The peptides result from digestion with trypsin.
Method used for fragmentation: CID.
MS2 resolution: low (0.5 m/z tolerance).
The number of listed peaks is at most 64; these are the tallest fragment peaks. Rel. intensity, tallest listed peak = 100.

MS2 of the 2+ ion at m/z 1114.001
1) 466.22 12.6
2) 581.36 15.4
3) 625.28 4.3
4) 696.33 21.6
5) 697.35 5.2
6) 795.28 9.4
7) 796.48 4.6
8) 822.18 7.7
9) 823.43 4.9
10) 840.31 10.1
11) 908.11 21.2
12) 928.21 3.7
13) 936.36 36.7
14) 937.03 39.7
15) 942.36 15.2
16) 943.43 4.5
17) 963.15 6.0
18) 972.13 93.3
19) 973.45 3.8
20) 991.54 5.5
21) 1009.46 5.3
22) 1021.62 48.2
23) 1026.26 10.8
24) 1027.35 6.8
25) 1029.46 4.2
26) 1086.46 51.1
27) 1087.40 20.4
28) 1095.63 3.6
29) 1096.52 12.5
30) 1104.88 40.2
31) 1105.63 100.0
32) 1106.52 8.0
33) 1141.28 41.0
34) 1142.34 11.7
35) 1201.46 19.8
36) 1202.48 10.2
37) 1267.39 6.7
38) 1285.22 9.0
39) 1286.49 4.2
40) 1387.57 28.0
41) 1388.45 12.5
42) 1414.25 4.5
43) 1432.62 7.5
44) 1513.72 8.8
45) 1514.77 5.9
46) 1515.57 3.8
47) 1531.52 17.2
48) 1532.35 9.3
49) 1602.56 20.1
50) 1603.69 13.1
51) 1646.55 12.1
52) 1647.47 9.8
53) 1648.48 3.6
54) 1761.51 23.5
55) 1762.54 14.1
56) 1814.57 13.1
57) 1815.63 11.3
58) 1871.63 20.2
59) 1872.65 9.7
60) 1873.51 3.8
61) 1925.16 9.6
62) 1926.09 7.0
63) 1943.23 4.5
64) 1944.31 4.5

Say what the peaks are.
y4 466.22 | y5 581.36 | y6 696.33 | y7 795.28 | y8 942.36 | y9 1029.46 | y10 1086.46 | y11 1201.46 | y12 1387.57 | y14 1602.56 | y16 1814.57 | y16++ 908.11 | y17 1871.63 | y17++ 936.36 | y18++ 972.13 | y19++ 1021.62 | b7 625.28 | b9 840.31 | b10 1026.26 | b11 1141.28 | b13 1285.22 | b14 1432.62 | b15 1531.52 | b16 1646.55 | b17 1761.51 | b9-H2O 822.18 | b10-NH3 1009.46 | b13-H2O 1267.39 | b15-H2O 1513.72 | precursor-H2O++ 1104.88 | y6 isotope 697.35 | y7 isotope 796.48 | y8 isotope 943.43 | b10 isotope 1027.35 | y10 isotope 1087.40 | b11 isotope 1142.34 | y11 isotope 1202.48 | y12 isotope 1388.45 | b15-H2O isotope 1514.77 | b15 isotope 1532.35 | y14 isotope 1603.69 | b16 isotope 1647.47 | b17 isotope 1762.54 | y16 isotope 1815.63 | y17 isotope 1872.65

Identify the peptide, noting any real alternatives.
GQVAGPDSQWDGSFVDDYGVK
Probability correct: 0.99
Competing matches: none found

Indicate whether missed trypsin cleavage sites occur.
The peptide contains none.